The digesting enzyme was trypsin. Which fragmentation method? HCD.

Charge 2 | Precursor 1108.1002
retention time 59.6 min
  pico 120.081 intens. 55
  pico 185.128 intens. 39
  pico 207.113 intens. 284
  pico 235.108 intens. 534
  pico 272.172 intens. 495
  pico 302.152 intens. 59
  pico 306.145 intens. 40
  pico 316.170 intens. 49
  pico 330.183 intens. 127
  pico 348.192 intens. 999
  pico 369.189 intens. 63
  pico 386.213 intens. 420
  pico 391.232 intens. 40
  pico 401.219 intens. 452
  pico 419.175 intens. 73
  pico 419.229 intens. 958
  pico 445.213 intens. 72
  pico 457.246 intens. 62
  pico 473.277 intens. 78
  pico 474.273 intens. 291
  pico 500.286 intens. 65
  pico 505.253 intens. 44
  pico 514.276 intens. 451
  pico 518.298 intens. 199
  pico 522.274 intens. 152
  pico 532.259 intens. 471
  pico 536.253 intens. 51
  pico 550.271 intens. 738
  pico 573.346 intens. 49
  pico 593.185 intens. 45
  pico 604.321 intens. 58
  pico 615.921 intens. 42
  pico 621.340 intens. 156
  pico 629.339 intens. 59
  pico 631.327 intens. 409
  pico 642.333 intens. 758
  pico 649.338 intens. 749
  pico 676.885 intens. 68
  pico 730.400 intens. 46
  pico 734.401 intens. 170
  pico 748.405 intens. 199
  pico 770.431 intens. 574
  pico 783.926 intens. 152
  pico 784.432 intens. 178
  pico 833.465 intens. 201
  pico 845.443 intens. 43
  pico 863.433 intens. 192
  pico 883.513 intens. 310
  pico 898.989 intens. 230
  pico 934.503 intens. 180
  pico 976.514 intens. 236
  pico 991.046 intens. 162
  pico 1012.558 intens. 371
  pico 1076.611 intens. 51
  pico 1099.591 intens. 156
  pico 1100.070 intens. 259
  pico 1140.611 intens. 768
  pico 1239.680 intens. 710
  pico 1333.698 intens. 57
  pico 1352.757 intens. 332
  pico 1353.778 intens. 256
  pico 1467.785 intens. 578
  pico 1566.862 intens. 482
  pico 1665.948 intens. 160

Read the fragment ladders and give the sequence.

The precursor ion at m/z 1108.1002 carries charge 2+, so its neutral mass is 2214.186 Da.

Reading from the C-terminal end, the y series starts at water plus a proton (19.018):
y2 272.172: +253.154 = a gap that fits P + R (order open)
y3 386.213: +114.041 = N
y4 514.276: +128.063 = Q
y5 642.333: +128.057 = Q
y6 770.431: +128.098 = K
y7 883.513: +113.082 = L/I
y8 1012.558: +129.045 = E
y9 1140.611: +128.053 = Q
y10 1239.680: +99.069 = V
y11 1352.757: +113.077 = L/I
y12 1467.785: +115.028 = D
y13 1566.862: +99.077 = V
y14 1665.948: +99.086 = V
From the end of the y ladder to the whole peptide (MH+): 549.25 = an open gap

With a proton (1.007) as the starting point, the b ladder from the N-terminus reads:
b2 235.108: +234.101 = a gap that fits A + Y, or F + S, or H + P (order open)
b3 348.192: +113.084 = L/I
b4 419.229: +71.037 = A
b5 550.271: +131.042 = M
b6 649.338: +99.067 = V
b7 748.405: +99.067 = V
b8 863.433: +115.028 = D
b9 976.514: +113.081 = L/I

From these steps alone: <234.101>LAMVVDLVQELKQQN<253.154>. Each L may be isoleucine.

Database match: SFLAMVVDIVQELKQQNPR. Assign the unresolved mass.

SF accounts for the 234.101 gap (calc. 234.100).
PR accounts for the 253.154 gap (calc. 253.154).
Calculated mass 2214.183 Da; observed 2214.186 Da.

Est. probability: 99%
Fragment annotation:
  120.081 immonium F
  185.128 internal LA
  207.113 a2
  235.108 b2
  272.172 y2
  302.152 internal AMV
  316.170 internal LAM
  330.183 b3-H2O
  348.192 b3
  369.189 y3-NH3
  386.213 y3
  391.232 a4
  401.219 b4-H2O
  419.229 b4
  445.213 internal MVVD
  514.276 y4
  522.274 a5
  532.259 b5-H2O
  550.271 b5
  621.340 a6
  631.327 b6-H2O
  642.333 y5
  649.338 b6
  676.885 y11++
  730.400 b7-H2O
  734.401 y12++
  748.405 b7
  770.431 y6
  783.926 y13++
  784.432 y13++ isotope
  833.465 y14++
  863.433 b8
  883.513 y7
  898.989 y15++
  934.503 y16++
  976.514 b9
  991.046 y17++
  1012.558 y8
  1099.591 precursor-NH3++
  1140.611 y9
  1239.680 y10
  1352.757 y11
  1467.785 y12
  1566.862 y13
  1665.948 y14